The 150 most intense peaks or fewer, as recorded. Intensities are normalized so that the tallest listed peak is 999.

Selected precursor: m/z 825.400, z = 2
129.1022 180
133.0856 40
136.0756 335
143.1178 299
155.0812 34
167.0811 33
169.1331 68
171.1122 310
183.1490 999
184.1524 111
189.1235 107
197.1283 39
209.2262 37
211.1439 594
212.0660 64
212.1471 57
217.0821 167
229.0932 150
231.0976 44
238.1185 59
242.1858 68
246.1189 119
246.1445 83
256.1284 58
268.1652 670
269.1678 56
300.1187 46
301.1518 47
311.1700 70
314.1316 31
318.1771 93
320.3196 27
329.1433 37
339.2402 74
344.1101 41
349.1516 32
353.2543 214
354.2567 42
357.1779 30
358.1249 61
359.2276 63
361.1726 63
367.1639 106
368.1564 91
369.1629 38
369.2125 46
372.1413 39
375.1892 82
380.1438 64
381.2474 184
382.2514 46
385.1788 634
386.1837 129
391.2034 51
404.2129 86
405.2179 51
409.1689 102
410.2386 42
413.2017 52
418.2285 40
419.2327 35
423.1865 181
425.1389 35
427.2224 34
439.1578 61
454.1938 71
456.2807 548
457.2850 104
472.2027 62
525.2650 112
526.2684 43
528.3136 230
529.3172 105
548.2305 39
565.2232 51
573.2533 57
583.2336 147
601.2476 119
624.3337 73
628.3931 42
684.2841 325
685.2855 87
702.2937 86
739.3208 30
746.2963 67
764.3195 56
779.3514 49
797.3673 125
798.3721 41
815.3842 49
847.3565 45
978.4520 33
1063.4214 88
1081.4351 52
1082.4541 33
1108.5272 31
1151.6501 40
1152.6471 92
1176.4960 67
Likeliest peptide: TDYPGTESETIPIGLG [0.99]
Theoretical neutral mass: 1648.7832 Da
Share of listed intensity explained: 19%
From protein: Secreted beta-glucosidase sun1 (sun1, Q4WGL5)
Protein positions: 272-287
Order not fixed by the main ion series: T1-D2, P4-E7, S8-T10, L15-G16
Fragment ions: imm Y 136.0756, y2-H2O 171.1122, y2 189.1235, b2 217.0821, y3 246.1445, y4 359.2276, b3 380.1438, y5 456.2807, y5 13C 457.2850, b7-H2O 746.2963, b7 764.3195, b10-H2O 1063.4214, b10 1081.4351, b11-H2O 1176.4960

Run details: Live conidia washed in ammonium bicarbonate, shaved with trypsin for 5 min, filtered and dried; secreted proteins purified by C4 SPE and digested. Nano-RSLC C18 reversed-phase, Q Exactive Plus/HF, positive mode, Top10 DDA with HCD. Sample details: strain: CEA10; material: resting conidia. The protease here was trypsin.